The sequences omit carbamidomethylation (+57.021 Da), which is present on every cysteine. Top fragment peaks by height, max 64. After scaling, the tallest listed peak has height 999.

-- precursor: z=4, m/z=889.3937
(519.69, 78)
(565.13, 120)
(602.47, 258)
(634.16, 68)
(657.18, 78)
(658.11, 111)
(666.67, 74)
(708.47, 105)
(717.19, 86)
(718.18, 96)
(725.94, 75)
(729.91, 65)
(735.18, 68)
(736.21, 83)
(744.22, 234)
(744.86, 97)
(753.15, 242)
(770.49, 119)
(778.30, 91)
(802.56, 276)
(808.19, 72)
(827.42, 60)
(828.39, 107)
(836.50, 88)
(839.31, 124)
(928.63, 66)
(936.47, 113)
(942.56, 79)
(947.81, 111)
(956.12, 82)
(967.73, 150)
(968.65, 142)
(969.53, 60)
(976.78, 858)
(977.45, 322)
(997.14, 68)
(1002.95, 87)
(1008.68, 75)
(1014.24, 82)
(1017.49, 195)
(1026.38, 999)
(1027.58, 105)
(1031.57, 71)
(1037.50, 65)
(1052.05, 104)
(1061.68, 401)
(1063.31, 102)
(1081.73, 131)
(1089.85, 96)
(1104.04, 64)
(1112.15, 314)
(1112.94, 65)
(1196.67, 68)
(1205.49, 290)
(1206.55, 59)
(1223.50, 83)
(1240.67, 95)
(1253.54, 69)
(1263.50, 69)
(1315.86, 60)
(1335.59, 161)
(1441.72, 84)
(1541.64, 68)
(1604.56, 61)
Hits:
#1 QCRPN[Deamidated]GMWDGETAVCDNGAGHCPNPGISLGAVR (confidence 80%)
Observed mass: 3553.546 Da
Peaks accounted for: 602.47 y6 or b10++, 657.18 b5, 666.67 b11++, 717.19 b12++, 718.18 y14++, 802.56 b14++, 827.42 b7-H2O, 828.39 b7-NH3, 839.31 y17++, 947.81 y27+++ or b26+++, 976.78 y19++, 997.14 b17++, 1014.24 b28+++ or b8-NH3, 1026.38 y20++, 1031.57 b8, 1052.05 b19-H2O++ or b29+++, 1061.68 y21++, 1089.85 b20++ or y31+++, 1112.15 y22++, 1205.49 y24++, 1240.67 y12, 1253.54 y25-H2O++

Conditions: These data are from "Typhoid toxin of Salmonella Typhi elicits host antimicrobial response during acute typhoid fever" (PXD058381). organism=Homo sapiens. Conditions of this sample: material: blood plasma, immunodepleted of 14 abundant proteins. The peptides result from digestion with trypsin. Tandem mass spectra were obtained on LTQ Orbitrap Elite by means of CID fragmentation. Fragment tolerance: 0.5 m/z.